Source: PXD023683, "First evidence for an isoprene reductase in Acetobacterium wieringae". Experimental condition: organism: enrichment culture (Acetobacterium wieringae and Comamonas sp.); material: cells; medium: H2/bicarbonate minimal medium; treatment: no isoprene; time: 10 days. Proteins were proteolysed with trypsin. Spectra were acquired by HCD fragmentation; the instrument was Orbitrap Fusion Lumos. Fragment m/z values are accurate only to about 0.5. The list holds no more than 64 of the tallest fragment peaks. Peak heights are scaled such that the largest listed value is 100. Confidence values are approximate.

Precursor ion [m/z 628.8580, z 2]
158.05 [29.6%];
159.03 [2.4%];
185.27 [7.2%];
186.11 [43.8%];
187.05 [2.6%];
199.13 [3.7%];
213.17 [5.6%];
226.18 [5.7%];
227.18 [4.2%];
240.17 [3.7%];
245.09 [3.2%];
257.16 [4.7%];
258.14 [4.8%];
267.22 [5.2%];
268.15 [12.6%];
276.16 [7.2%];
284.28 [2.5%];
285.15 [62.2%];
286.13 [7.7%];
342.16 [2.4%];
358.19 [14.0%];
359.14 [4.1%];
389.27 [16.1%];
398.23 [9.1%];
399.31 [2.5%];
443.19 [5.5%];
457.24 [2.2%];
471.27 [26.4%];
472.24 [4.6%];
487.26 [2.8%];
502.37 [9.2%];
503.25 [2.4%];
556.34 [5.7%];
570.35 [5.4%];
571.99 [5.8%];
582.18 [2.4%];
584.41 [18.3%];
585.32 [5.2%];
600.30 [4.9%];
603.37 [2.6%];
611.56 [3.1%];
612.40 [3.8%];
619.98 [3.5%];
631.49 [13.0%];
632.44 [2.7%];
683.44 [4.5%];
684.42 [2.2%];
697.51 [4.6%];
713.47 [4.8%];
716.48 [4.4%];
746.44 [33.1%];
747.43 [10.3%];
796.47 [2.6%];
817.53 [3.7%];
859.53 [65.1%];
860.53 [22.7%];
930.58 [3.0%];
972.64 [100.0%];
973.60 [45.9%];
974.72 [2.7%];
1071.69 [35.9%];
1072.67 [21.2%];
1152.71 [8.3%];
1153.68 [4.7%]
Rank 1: NAVLIDEIIEK (confident)
Modified residues: none; Chemical formula: C56H97N13O19; Theoretical neutral mass: 1255.7024 Da; Error: -0.7 ppm; Neutral mass: 1255.701 Da; Stretches of unproven order: E10-K11
Matched peaks:
158.05 [29.6%] <a2>;
159.03 [2.4%] <n/a>;
185.27 [7.2%] <n/a>;
186.11 [43.8%] <b2>;
187.05 [2.6%] <n/a>;
199.13 [3.7%] <n/a>;
213.17 [5.6%] <n/a>;
226.18 [5.7%] <n/a>;
227.18 [4.2%] <n/a>;
240.17 [3.7%] <n/a>;
245.09 [3.2%] <n/a>;
257.16 [4.7%] <a3>;
258.14 [4.8%] <y2-H2O>;
267.22 [5.2%] <b3-H2O>;
268.15 [12.6%] <b3-NH3>;
276.16 [7.2%] <y2>;
284.28 [2.5%] <n/a>;
285.15 [62.2%] <b3>;
286.13 [7.7%] <n/a>;
342.16 [2.4%] <n/a>;
358.19 [14.0%] <n/a>;
359.14 [4.1%] <n/a>;
389.27 [16.1%] <y3>;
398.23 [9.1%] <b4>;
399.31 [2.5%] <b4 isotope>;
443.19 [5.5%] <n/a>;
457.24 [2.2%] <n/a>;
471.27 [26.4%] <n/a>;
472.24 [4.6%] <n/a>;
487.26 [2.8%] <n/a>;
502.37 [9.2%] <y4>;
503.25 [2.4%] <y4 isotope>;
556.34 [5.7%] <n/a>;
570.35 [5.4%] <n/a>;
571.99 [5.8%] <y10^2>;
582.18 [2.4%] <n/a>;
584.41 [18.3%] <n/a>;
585.32 [5.2%] <n/a>;
600.30 [4.9%] <n/a>;
603.37 [2.6%] <n/a>;
611.56 [3.1%] <n/a>;
612.40 [3.8%] <n/a>;
619.98 [3.5%] <precursor-H2O^2>;
631.49 [13.0%] <y5>;
632.44 [2.7%] <y5 isotope>;
683.44 [4.5%] <n/a>;
684.42 [2.2%] <n/a>;
697.51 [4.6%] <n/a>;
713.47 [4.8%] <n/a>;
716.48 [4.4%] <n/a>;
746.44 [33.1%] <y6>;
747.43 [10.3%] <y6 isotope>;
796.47 [2.6%] <n/a>;
817.53 [3.7%] <n/a>;
859.53 [65.1%] <y7>;
860.53 [22.7%] <y7 isotope>;
930.58 [3.0%] <n/a>;
972.64 [100.0%] <y8>;
973.60 [45.9%] <y8 isotope>;
974.72 [2.7%] <n/a>;
1071.69 [35.9%] <y9>;
1072.67 [21.2%] <y9 isotope>;
1152.71 [8.3%] <n/a>;
1153.68 [4.7%] <n/a>